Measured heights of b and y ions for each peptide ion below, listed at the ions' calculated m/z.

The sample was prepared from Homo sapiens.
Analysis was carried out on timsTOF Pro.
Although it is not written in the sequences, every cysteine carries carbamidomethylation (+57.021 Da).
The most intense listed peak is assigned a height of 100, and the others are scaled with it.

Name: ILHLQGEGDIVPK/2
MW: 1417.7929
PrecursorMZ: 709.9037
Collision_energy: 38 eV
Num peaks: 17
244.166 90 y2
343.234 96 y3
364.234 100 b3
456.318 32 y4
477.318 40 b4
571.345 30 y5
605.377 34 b5
628.366 30 y6
662.398 29 b6
791.441 27 b7
814.430 41 y8
942.489 21 y9
963.489 34 b9
1055.573 38 y10
1076.573 6 b10
1175.642 16 b11
1192.632 24 y11

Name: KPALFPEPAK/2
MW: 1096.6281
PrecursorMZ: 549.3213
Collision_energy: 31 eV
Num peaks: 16
218.150 13 y2
226.155 19 b2
297.192 18 b3
315.203 84 y3
410.276 31 b4
444.245 15 y4
541.298 100 y5
557.345 42 b5
654.397 3 b6
688.366 64 y6
783.440 61 b7
801.451 11 y7
872.488 32 y8
880.493 9 b8
951.530 10 b9
969.540 53 y9

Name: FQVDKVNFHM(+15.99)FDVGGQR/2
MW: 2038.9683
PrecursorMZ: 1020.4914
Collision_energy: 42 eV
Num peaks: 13
375.203 68 b3
417.220 56 y4
490.230 67 b4
516.289 100 y5
618.325 94 b5
631.316 20 y6
717.393 15 b6
778.384 38 y7
831.436 42 b7
925.420 36 y8
1062.479 70 y9
1422.658 20 y12
1623.762 41 b13

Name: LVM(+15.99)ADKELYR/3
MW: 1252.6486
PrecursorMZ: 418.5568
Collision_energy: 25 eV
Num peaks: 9
338.182 69 y2
447.738 100 y7++
451.266 82 y3
521.255 84 y8++
580.309 45 y4
708.404 76 y5
823.431 44 y6
894.468 10 y7
1041.503 36 y8

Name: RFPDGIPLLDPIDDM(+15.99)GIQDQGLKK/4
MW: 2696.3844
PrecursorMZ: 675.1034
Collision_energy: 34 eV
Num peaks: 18
275.208 93 y2
516.257 55 b4
567.303 88 y10++
573.278 60 b5
573.372 57 y5
686.362 100 b6
688.399 12 y6
787.398 74 y14++
816.457 48 y7
896.499 13 b8
901.454 69 y16++
929.541 27 y8
957.996 90 y17++
986.563 51 y9
1006.522 70 y18++
1009.583 43 b9
1124.610 63 b10
1133.598 60 y10

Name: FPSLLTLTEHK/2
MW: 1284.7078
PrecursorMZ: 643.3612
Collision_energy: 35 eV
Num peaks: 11
245.128 81 b2
332.160 100 b3
413.214 15 y3
445.245 28 b4
514.262 37 y4
558.329 12 b5
627.346 35 y5
728.394 56 y6
841.478 44 y7
954.562 75 y8
1041.594 42 y9

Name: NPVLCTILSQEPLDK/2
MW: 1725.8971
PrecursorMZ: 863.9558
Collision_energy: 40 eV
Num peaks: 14
311.171 66 b3
424.255 45 b4
472.277 33 y4
601.319 55 y5
685.334 100 b6
729.378 54 y6
798.418 54 b7
816.410 48 y7
911.502 13 b8
929.494 42 y8
1042.578 42 y9
1143.626 47 y10
1303.656 29 y11
1416.740 11 y12